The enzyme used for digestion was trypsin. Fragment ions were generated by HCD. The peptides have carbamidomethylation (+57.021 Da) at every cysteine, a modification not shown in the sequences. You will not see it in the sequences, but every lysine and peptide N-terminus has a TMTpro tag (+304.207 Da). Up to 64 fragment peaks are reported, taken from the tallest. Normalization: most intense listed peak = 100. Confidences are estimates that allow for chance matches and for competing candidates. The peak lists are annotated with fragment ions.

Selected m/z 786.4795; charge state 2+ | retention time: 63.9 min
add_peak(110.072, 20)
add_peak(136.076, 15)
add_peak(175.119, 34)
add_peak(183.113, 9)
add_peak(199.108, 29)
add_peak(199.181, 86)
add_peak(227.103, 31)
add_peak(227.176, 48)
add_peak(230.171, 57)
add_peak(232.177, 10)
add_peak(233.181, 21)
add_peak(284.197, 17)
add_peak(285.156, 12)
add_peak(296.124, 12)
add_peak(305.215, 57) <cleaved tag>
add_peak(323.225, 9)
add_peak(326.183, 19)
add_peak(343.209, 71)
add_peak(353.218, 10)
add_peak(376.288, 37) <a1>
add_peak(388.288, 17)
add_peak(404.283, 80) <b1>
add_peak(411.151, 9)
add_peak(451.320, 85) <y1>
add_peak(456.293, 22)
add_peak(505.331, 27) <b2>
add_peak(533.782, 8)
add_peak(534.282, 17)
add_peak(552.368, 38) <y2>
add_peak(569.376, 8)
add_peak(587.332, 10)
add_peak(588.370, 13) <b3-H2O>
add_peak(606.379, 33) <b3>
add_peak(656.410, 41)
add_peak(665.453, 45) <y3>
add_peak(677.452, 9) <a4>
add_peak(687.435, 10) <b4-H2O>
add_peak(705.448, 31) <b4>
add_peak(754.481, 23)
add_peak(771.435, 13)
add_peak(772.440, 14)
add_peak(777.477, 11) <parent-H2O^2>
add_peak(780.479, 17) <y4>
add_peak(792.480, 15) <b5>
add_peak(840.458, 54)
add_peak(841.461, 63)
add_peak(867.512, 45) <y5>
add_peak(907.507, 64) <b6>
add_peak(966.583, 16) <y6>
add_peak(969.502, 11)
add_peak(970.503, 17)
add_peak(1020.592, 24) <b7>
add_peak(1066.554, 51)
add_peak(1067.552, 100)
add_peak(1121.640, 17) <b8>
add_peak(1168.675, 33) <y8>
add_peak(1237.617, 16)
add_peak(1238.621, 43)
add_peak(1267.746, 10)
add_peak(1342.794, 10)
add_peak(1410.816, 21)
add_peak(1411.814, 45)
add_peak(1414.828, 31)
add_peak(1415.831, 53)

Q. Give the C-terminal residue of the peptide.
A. Lysine, K.

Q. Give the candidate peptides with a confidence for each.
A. VTTVSDLTK (confident, 99%)

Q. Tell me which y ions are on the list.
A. y1, y2, y3, y4, y5, y6 and y8.

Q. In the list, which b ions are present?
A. b1, b2, b3, b4, b5, b6, b7 and b8.